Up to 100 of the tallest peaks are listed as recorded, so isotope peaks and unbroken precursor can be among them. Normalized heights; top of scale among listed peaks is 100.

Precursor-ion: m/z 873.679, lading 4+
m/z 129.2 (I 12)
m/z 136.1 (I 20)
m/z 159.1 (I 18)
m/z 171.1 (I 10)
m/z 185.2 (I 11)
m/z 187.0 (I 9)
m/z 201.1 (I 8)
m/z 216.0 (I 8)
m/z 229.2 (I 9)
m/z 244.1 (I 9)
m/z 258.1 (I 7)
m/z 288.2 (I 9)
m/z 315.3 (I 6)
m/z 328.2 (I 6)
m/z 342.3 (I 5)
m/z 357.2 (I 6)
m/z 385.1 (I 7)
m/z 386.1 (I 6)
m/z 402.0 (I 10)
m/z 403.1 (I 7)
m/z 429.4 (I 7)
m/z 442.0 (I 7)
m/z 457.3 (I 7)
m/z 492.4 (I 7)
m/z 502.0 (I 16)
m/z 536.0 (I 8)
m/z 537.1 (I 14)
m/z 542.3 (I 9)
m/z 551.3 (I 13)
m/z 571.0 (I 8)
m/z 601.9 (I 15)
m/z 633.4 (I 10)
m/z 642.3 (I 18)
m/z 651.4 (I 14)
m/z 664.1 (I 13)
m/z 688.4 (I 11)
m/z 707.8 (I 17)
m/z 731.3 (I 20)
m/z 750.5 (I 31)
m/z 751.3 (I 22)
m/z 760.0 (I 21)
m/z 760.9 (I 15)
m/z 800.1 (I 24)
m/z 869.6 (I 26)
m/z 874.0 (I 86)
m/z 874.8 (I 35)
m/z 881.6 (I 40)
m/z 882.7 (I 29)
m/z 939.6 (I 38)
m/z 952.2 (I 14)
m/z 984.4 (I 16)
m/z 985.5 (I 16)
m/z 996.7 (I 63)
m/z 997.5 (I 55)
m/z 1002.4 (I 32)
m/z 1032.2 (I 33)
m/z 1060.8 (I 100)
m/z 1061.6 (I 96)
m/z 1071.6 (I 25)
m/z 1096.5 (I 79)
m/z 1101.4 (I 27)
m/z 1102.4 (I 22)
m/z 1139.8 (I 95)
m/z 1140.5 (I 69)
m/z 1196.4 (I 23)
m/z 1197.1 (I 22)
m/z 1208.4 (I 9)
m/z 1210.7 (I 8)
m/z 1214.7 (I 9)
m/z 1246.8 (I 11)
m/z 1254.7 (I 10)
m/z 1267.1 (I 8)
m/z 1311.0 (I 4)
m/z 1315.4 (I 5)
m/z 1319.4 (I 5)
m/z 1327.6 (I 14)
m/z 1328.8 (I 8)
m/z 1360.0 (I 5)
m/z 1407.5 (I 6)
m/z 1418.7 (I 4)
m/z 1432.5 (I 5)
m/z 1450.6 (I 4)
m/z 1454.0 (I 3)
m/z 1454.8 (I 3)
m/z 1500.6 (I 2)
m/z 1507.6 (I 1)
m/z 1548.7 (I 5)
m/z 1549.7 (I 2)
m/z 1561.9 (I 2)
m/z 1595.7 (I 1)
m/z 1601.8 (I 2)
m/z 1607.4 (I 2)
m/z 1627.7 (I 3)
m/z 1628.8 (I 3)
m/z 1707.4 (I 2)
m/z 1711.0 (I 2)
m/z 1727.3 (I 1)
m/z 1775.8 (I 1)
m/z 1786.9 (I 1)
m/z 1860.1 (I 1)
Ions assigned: {"984.4": "y8", "750.5": "y12++", "881.6": "y14++ +YV", "996.7": "y16++ +DD", "1032.2": "y17++ +A", "688.4": "y17+++", "1060.8": "y18++ +G", "1096.5": "y19++ +A", "731.3": "y19+++", "1139.8": "y20++ +S", "1196.4": "y21++ +L", "1360.0": "y24++ +VEV", "1002.4": "b8", "502.0": "b8++", "1101.4": "b9 +V", "551.3": "b9++", "1214.7": "b10 +L", "651.4": "b11++ +S", "1254.7": "b22++", "229.2": "y2-NH3", "1210.7": "y10-H2O", "385.1": "b3-H2O", "985.5": "b8-NH3", "869.6": "parent-H2O++++", "136.1": "imm(Y)", "159.1": "imm(W)", "1102.4": "b9 isotope"}
Proposed peptides:
* ESWQDKVEVLSAGADDYVTK[Trimethyl]PFHIEEVMAR - 35%

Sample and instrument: Proteolytic enzyme: trypsin. These are HCD spectra acquired on Orbitrap Fusion. MS2 resolution: low (0.5 m/z tolerance).